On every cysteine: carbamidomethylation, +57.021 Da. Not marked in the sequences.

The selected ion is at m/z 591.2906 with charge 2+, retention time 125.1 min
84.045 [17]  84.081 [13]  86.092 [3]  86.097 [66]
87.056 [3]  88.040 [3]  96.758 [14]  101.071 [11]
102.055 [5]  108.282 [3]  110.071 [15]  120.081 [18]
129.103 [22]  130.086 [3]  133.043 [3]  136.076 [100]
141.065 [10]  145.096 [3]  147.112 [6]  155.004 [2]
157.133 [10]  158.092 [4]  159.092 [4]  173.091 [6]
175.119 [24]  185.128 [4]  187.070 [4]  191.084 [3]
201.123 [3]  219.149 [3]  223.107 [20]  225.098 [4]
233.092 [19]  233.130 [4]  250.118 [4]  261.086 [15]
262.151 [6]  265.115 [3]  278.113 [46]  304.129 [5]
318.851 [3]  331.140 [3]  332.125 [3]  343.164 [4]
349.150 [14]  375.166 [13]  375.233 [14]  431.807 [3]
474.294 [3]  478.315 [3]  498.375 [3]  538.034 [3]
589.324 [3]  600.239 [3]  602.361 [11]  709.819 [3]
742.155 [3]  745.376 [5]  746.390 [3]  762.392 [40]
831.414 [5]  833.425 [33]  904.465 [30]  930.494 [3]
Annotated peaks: 175.12 -> y1+, 262.15 -> y2+, 375.23 -> y3+, 602.36 -> y5+, 762.39 -> y6+, 833.43 -> y7+, 904.47 -> y8+, 278.11 -> b2+, 349.15 -> b3+, 158.09 -> y1-NH3+, 261.09 -> b2-NH3+, 331.14 -> b3-H2O+, 332.13 -> b3-NH3+, 250.12 -> a2+, 201.12 -> int LS, 86.10 -> Imm-L/I, 87.06 -> Imm-N, 133.04 -> Imm-C(cam), 136.08 -> Imm-Y
Peptide call: YNAACNLLSR, 99%
Mods: only the fixed ones
Monoisotopic mass: 1180.5659 Da
Matched intensity: 59%
Bonds covered: 7 of 9
Measured neutral mass: 1180.567 Da
Order taken from the database: Y1-N2, N6-L7

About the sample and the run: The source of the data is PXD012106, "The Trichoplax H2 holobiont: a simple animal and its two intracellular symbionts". Source species: Trichoplax sp. H2. Recorded for this sample: material: whole animals. Proteolysis was carried out with trypsin. Run on Q Exactive, fragmented with HCD.